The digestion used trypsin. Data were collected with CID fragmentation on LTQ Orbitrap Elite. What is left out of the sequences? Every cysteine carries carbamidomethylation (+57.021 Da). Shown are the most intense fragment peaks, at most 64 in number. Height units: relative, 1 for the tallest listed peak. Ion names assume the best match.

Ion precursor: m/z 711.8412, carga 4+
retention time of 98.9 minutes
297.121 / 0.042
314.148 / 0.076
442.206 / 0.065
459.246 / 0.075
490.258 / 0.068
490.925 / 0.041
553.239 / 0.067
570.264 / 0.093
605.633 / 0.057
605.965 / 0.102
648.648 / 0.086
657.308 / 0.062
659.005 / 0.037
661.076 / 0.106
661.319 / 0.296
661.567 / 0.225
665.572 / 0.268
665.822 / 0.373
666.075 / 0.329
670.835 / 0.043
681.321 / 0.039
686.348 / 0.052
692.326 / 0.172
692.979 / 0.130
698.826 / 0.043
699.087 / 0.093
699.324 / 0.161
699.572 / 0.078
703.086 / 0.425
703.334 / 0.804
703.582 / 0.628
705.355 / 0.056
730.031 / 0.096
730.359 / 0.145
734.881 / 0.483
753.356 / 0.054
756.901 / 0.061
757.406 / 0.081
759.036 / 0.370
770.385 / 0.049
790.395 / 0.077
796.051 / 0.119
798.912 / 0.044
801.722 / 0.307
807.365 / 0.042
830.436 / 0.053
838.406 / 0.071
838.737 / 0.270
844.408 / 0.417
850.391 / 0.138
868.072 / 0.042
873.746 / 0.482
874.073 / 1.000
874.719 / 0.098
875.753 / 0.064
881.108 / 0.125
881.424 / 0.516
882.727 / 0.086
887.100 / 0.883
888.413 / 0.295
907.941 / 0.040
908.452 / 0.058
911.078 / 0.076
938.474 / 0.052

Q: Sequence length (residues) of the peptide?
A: Length: 25 residues.

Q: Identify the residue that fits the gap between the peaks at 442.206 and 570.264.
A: Gap of 128.058 observed, consistent with residue mass 128.059 for glutamine (Q).

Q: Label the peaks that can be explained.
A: {"y7^2+": 459.246, "y12^2+": 686.348, "y13^2+ +P": 734.881, "y13^3+": 490.258, "y14^2+ +Q": 798.912, "y16^2+ +SM": 907.941, "y16^3+": 605.633, "y17^3+ +E": 648.648, "y18^3+ +M": 692.326, "y19^3+ +L": 730.031, "y20^3+ +S": 759.036, "y21^3+ +Q": 801.722, "y22^3+ +Q": 844.408, "y23^3+ +Q": 887.100, "y23^4+": 665.572, "b3 +GQQ": 314.148, "b4 +Q": 442.206, "b5 +Q": 570.264, "b7 +SL": 770.385, "y14-17^2+": 790.395, "b3-17": 297.121, "b5-17": 553.239, "b7-17": 753.356, "y16^3+ 13C": 605.965, "y23^4+ 13C": 665.822, "y23^4+ 13C2": 666.075, "y19^3+ 13C": 730.359}

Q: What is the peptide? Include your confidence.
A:
1) GQQQQSLMESMQPGKPGDWELEGRK (confidence 99%)